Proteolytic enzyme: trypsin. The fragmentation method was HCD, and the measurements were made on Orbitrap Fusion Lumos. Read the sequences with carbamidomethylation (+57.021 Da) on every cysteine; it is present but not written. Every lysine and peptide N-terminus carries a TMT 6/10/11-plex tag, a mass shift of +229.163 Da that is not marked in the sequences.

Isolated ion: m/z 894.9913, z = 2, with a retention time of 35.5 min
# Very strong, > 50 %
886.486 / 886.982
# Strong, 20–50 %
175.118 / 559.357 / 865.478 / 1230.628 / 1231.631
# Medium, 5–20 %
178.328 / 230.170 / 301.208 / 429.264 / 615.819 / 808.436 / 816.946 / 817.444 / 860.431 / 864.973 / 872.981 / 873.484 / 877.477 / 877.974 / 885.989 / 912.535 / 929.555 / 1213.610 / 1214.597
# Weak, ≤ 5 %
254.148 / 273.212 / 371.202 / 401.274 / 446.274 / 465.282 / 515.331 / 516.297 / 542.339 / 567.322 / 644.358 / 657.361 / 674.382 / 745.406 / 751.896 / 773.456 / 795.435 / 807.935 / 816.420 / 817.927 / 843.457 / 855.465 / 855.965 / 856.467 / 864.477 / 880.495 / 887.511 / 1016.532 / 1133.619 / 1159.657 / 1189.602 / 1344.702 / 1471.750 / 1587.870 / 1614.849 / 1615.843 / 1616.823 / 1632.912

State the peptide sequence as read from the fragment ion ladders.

Given a precursor m/z of 894.9913 and a charge of 2+, the neutral mass equals 1787.968 Da.

y ladder, read from the C-terminal end, beginning with water plus a proton (19.018):
y1 175.118: +156.100 = R
y ion 446.274: +271.156 = a gap that this step does not resolve
y ion 559.357: +113.083 = L/I
y ion 674.382: +115.025 = D
y ion 773.456: +99.074 = V
y ion 929.555: +156.099 = R
Last y -> MH+ (whole peptide): 859.42 = a gap that this step does not resolve

From a start of one proton (1.007), the b ions read from the N-terminal end:
b1 301.208: +300.201 = A with the terminal +229.16
b2 429.264: +128.056 = Q
b3 516.297: +87.033 = S
b4 644.358: +128.061 = Q
b5 745.406: +101.048 = T
b6 860.431: +115.025 = D
b7 1016.532: +156.101 = R
b9 1230.628: +214.096 = a mass that would fit D + V
b ion 1614.849: +384.221 = a gap that this step does not resolve
Beyond the last b ion, up to the whole peptide (MH+, less water): 156.12 = R

Reading, N- to C-terminus: AQSQTDRVDL(271.156 Da)R (unresolved stretches are given as masses). I and L are not distinguished.

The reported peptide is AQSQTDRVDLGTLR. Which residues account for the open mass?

- GTL: calculated 271.153, observed 271.156
Calculated mass 1787.969 Da; observed 1787.968 Da.

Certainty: 99%
Assigned peaks: 886.98 (precursor-NH3 2+ isotope); 886.49 (precursor-NH3 2+); 559.36 (y5); 1231.63 (b9 isotope); 1230.63 (b9); 175.12 (y1); 860.43 (b6); 230.17 (tag ion); 885.99 (precursor-H2O 2+); 929.56 (y8); 301.21 (b1); 1213.61 (b9-NH3); 429.26 (b2); 912.54 (y8-NH3); 615.82 (b9 2+); 808.44 (b13 2+ isotope); 807.94 (b13 2+); 745.41 (b5); 1016.53 (b7); 674.38 (y6); 1615.84 (b13 isotope); 273.21 (a1); 516.30 (b3); 465.28 (y8 2+); 644.36 (b4); 371.20 (int(DRV)); 446.27 (y4); 773.46 (y7); 657.36 (y6-NH3); 401.27 (a2); 1471.75 (y13-NH3); 1614.85 (b13)